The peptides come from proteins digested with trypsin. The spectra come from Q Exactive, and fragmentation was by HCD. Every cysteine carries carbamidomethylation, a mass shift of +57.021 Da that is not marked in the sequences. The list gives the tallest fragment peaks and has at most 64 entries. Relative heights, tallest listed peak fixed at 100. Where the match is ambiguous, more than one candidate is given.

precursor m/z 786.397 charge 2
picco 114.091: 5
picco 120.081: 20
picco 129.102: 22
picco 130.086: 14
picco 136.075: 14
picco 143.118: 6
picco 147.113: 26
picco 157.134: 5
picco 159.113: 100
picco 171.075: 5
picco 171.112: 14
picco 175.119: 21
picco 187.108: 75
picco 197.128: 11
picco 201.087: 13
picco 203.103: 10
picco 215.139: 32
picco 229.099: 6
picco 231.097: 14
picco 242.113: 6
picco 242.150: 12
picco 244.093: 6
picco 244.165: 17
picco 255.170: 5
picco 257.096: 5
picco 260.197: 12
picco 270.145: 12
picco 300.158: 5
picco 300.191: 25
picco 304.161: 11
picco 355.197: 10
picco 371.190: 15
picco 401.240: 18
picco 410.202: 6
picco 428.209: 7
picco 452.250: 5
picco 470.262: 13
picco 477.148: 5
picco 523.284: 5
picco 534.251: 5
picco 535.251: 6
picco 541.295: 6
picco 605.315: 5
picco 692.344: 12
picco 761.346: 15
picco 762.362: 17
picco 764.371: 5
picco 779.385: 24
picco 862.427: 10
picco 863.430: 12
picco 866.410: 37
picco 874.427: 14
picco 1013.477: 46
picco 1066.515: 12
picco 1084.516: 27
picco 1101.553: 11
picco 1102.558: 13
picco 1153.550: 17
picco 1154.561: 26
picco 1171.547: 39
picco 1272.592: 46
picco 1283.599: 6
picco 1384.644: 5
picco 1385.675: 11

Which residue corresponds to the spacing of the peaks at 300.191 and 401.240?
They sit 101.049 apart, and that matches threonine (T) (residue mass 101.048).

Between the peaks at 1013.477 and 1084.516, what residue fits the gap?
The interval measures 71.039 and matches alanine (A), residue mass 71.037.

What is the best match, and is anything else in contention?
SVITSAFSSSSEEIK (confidence 99%)

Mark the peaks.
147.113 y1, 260.197 y2, 605.315 y5, 692.344 y6, 779.385 y7, 866.410 y8, 1013.477 y9, 1084.516 y10, 1171.547 y11, 1272.592 y12, 1385.675 y13, 187.108 b2, 300.191 b3, 401.240 b4, 129.102 y1-H2O, 130.086 y1-NH3, 534.251 y10-NH3++, 470.262 b5-H2O, 541.295 b6-H2O, 862.427 b9-H2O, 159.113 a2, 197.128 internal-IT-H2O, 215.139 internal-IT, 120.081 immonium F

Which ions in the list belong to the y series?
y1, y2, y5, y6, y7, y8, y9, y10, y11, y12 and y13.

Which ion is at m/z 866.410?
For m/z 866.410, the assignment is y8: the last 8 residues (SSSSEEIK), charge 1+.

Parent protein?
TATA-binding protein interacting (TIP20) domain-containing protein (TRIADDRAFT_51005, B3SA82, Trichoplax adhaerens), residues 843 to 857.

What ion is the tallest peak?
The peak at m/z 159.113 is a2: the first 2 residues (SV), charge 1+, minus CO.